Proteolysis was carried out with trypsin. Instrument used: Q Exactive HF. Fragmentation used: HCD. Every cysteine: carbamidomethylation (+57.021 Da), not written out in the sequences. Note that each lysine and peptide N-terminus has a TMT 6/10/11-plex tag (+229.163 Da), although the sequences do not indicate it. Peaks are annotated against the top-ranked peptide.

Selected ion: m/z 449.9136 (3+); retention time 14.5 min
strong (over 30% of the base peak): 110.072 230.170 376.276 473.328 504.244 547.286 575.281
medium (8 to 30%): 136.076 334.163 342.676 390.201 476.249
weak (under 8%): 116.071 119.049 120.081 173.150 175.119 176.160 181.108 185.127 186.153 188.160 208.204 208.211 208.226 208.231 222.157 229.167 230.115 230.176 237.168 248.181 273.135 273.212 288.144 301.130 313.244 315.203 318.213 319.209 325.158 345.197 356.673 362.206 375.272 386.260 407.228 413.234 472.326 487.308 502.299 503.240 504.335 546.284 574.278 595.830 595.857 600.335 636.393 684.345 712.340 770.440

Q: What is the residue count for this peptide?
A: The peptide has 7 residues.

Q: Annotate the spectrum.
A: 110.072 is immonium H, 575.281 is b3, 473.328 is y2, 504.244 is b2, 230.170 is intact tag, 547.286 is a3, 376.276 is y1, 136.076 is immonium Y, 390.201 is b1, 476.249 is a2, 684.345 is a4, 712.340 is b4, 237.168 is y2^2, 636.393 is y3, 273.135 is internal-HY-CO, 362.206 is a1, 356.673 is b4^2, 301.130 is internal-HY

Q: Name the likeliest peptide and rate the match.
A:
1) CNAHYPK, probability 98%